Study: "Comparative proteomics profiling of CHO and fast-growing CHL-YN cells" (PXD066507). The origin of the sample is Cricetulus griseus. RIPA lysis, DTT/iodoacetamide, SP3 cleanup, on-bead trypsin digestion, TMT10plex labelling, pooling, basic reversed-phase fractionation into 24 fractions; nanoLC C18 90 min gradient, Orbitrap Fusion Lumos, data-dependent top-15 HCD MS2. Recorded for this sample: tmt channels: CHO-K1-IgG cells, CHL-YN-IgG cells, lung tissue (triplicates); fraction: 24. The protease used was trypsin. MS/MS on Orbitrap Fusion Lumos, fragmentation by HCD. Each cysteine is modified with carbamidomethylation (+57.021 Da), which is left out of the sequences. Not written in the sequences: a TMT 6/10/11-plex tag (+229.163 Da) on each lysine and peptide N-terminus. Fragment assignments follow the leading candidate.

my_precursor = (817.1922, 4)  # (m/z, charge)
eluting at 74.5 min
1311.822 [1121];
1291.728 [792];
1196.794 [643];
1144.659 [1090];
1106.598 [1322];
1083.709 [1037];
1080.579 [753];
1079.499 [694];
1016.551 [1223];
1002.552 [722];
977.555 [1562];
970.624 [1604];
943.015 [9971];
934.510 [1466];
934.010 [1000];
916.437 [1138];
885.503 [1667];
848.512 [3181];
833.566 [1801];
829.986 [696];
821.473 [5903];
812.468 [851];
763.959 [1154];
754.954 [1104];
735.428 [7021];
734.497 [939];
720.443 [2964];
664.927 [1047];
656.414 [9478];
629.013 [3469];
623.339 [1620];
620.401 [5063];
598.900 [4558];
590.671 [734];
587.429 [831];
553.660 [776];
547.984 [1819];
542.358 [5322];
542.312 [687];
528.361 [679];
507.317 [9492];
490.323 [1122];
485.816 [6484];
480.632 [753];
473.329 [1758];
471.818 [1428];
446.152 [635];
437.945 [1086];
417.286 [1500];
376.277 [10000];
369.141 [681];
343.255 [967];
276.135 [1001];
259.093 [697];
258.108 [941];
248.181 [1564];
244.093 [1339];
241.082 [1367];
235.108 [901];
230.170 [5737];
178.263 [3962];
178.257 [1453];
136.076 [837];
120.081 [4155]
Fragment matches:
y1	376.277
y2	507.317
y3	620.401
y4	735.428
y5	848.512
y6	977.555
y7	1106.598
b1	587.429
b2	734.497
b3	833.566
b3++	417.286
b4	970.624
b4++	485.816
b5	1083.709
b5++	542.358
b6	1196.794
b6++	598.900
b7	1311.822
b7++	656.414
b7+++	437.945
b8++	720.443
b8+++	480.632
b9++	763.959
b10++	821.473
b10+++	547.984
b11++	885.503
b11+++	590.671
b12++	943.015
b12+++	629.013
b13++	1016.551
b14++	1080.579
b9-H2O++	754.954
b10-H2O++	812.468
b12-H2O++	934.010
b12-NH3++	934.510
internal EE-H2O	241.082
internal DQ	244.093
internal QE	258.108
internal EE	259.093
internal FQ	276.135
internal DQSD	446.152
F immonium	120.081
tag ion	230.170
Putative peptide: KFVHLLDQSDQDFQEELDLMK
Chance of being right: 0.99
Modified residues: only the fixed ones
Chemical formula: C138[13C]12H236N31[15N]3O44S
Calculated monoisotopic mass: 3264.7309 Da
Explained intensity: 84%
Neutral mass: 3264.740 Da